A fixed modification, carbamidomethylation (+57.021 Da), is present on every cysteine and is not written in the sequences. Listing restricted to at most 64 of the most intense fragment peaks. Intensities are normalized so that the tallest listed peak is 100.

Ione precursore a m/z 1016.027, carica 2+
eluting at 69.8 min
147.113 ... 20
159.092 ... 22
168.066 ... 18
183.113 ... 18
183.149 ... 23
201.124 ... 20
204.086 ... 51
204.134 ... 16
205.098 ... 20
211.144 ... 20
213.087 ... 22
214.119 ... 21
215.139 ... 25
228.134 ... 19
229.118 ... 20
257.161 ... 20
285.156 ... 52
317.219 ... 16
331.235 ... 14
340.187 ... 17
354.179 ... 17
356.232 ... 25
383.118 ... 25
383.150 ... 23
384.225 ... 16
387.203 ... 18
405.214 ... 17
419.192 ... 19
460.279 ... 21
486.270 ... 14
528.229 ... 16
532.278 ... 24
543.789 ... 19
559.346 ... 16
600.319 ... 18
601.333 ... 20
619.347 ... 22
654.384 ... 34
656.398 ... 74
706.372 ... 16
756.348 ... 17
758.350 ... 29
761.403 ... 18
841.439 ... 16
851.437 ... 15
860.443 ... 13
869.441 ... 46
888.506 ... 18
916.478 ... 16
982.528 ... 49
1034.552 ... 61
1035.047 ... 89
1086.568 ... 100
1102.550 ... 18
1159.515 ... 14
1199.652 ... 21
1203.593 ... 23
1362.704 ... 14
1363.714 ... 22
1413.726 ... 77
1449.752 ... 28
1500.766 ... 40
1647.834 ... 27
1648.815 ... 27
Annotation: 147.113: y(1) +K; 204.134: y(2) +G; 317.219: y(3) +I; 559.346: y(5) +IE; 656.398: y(6) +P; 916.478: y(8) +ME; 1102.550: y(10) +GE; 1203.593: y(11) +T; 1413.726: y(13) +PI; 1500.766: y(14) +S; 1647.834: y(15) +F; 214.119: b(3) +GVG; 285.156: b(4) +A; 384.225: b(5) +V; 600.319: b(7)-H2O; 257.161: a(4); 356.232: a(5); 228.134: internal VGA; 340.187: internal EPI; 405.214: internal AVFS
Match: GVGAVFSPITGEMEPIEIGK
Confidence: 99%
Mods: none; Molecular formula: C91H147N21O29S; Residues whose order the peaks leave open: G1-G3, P8-I9, G11-E12, M13-E14, I16-E17

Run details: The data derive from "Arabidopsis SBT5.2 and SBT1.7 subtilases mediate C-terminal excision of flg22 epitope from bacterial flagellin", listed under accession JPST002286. Recorded for this sample: organism: Arabidopsis thaliana; strain: Columbia; material: leaf apoplastic fluid; genotype: wild type; extract: Lys-C/trypsin digest. Digestion was done with trypsin. Instrument: Q Exactive (fragmentation by HCD).